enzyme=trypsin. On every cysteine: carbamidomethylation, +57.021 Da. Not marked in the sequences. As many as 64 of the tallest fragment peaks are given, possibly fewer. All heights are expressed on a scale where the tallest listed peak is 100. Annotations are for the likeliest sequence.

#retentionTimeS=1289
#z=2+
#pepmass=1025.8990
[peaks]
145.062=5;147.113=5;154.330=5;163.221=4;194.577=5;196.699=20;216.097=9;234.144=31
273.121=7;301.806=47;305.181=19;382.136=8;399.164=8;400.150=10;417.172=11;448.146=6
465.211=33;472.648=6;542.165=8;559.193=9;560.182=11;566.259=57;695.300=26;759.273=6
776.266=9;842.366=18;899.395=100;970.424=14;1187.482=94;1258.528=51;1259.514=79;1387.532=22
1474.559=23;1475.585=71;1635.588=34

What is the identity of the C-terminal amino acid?
K (lysine).

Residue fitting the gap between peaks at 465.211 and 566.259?
The gap equals 101.048 and corresponds to threonine (T), which has a residue mass of 101.048.

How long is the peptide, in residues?
20 residues long.

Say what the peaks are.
{"y1": 147.113, "y2": 234.144, "y3": 305.181, "y4": 465.211, "y5": 566.259, "y6": 695.300, "y7": 842.366, "y8": 899.395, "y9": 970.424, "y11": 1187.482, "y12": 1258.528, "b2": 145.062, "b5": 417.172, "b5-H2O": 399.164, "b5-NH3": 400.150, "b6-H2O": 559.193, "b6-NH3": 560.182, "internal NT": 216.097, "internal GNT": 273.121, "internal CSEA": 448.146}

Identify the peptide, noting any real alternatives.
GSGNTCSEACGAGFETCASK
Confidence in the match: 99%

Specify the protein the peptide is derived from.
Prp 4 CRoW domain-containing protein (SMACR_01663, A0A8S9A4M7), residues 61 to 80.